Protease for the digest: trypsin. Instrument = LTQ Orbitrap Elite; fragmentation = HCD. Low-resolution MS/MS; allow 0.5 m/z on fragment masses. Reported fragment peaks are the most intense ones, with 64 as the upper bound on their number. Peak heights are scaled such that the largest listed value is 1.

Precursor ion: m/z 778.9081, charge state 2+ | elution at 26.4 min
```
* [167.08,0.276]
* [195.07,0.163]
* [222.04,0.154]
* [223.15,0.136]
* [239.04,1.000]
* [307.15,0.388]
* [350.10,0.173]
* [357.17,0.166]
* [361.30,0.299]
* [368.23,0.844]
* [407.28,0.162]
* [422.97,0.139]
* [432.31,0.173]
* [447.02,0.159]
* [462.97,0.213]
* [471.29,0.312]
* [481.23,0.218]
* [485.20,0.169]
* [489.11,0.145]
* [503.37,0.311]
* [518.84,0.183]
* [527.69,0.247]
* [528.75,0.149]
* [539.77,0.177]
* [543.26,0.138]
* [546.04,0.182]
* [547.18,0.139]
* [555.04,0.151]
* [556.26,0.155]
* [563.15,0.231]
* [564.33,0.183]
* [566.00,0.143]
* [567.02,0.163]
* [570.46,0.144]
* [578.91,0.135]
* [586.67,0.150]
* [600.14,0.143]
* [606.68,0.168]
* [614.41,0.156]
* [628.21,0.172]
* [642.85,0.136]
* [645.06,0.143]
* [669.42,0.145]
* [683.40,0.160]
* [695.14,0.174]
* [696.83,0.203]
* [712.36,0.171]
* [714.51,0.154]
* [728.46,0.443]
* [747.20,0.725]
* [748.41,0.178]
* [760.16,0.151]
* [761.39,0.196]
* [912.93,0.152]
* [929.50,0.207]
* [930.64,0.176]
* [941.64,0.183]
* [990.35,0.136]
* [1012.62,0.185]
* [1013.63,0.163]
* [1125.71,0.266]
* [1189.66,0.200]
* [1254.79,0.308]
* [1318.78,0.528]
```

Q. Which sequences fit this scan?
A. THELM[+15.9949]ANQLAATIK, 0.99

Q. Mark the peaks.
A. 239.04 (b2+), 350.10 (b3-H2O+), 361.30 (y3+), 368.23 (b3+), 432.31 (y4+), 471.29 (b8++), 481.23 (b4+), 503.37 (y5+), 628.21 (b5+), 728.46 (y13++), 929.50 (y9+), 941.64 (b8+), 1125.71 (b10+), 1189.66 (y11+), 1318.78 (y12+)

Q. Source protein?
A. cellulase (Ccel_2162, B8I471, Ruminiclostridium cellulolyticum), residues 418 to 431.